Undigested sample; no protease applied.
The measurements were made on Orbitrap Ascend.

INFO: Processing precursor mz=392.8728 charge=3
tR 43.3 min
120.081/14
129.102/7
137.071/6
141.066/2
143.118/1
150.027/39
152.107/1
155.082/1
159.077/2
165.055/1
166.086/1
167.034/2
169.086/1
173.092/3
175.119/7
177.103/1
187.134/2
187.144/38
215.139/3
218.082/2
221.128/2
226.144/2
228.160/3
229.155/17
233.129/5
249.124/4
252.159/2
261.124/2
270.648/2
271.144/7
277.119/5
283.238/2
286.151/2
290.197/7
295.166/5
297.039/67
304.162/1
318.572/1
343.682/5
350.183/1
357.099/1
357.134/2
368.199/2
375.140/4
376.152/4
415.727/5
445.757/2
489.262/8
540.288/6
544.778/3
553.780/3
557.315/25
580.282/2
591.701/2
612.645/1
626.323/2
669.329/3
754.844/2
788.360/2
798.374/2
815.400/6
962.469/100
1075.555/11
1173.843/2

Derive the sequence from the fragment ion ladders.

With m/z 392.8728 and charge 3+, the precursor has a neutral mass of 1175.597 Da.

With water plus a proton (19.018) as the starting point, the y ladder from the C-terminus reads:
y1 175.119: +156.101 = R
y2 304.162: +129.043 = E
y4 557.315: +253.153 = a gap that fits P + R (order open)
y6 815.400: +258.085 = a gap consistent with E + E
y7 962.469: +147.069 = F
y8 1075.555: +113.086 = L/I
Intact peptide (MH+) less the final y ion: 101.05 = T

Partial sequence: TLF[gap 258.085][gap 253.153]ER. Leu and Ile weigh the same, so both are written L.

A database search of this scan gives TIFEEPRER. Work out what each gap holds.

258.085 Da is EE, whose residues add up to 258.085.
253.153 Da is PR, whose residues add up to 253.154.
The whole peptide comes to 1175.593 Da, against 1175.597 measured.

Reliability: secure, 99%
Fragment annotation: 962.469 -> y7; 187.144 -> a2; 557.315 -> y4; 120.081 -> imm F; 1075.555 -> y8; 175.119 -> y1; 540.288 -> y4-NH3; 815.400 -> y6; 277.119 -> internal-FE; 343.682 -> y5²⁺; 249.124 -> internal-FE-CO; 215.139 -> b2; 669.329 -> y5-NH3; 270.648 -> y4-NH3²⁺; 798.374 -> y6-NH3; 286.151 -> y2-H2O; 304.162 -> y2